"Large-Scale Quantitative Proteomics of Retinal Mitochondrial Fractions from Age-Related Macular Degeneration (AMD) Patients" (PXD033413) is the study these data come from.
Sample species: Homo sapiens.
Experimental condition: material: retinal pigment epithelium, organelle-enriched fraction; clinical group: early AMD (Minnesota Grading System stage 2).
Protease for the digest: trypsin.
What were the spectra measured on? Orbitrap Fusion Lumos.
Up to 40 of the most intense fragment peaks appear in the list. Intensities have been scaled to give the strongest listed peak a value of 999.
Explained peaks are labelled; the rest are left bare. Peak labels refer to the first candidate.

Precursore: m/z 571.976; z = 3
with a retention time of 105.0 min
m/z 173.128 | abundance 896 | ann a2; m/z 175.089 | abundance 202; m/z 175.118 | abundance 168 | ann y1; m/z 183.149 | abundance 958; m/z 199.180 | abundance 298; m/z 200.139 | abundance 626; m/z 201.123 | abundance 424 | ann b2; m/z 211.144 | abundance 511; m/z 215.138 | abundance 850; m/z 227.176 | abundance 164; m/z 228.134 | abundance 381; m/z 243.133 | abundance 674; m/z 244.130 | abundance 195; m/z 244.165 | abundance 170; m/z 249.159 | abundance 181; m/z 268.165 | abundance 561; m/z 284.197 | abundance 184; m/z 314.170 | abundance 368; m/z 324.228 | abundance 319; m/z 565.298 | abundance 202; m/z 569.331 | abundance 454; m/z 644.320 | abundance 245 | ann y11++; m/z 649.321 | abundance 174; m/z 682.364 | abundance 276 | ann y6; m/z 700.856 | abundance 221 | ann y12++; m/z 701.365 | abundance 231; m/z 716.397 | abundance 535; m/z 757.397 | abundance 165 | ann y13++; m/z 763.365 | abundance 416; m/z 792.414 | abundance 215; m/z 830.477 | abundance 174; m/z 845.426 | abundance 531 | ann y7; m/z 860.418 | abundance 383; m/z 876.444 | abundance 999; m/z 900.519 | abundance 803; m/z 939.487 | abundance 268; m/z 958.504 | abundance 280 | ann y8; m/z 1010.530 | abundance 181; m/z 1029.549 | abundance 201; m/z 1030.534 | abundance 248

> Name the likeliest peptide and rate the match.
SLLIDDVIYHEAAVR
Confidence: 0.99
Also possible: none close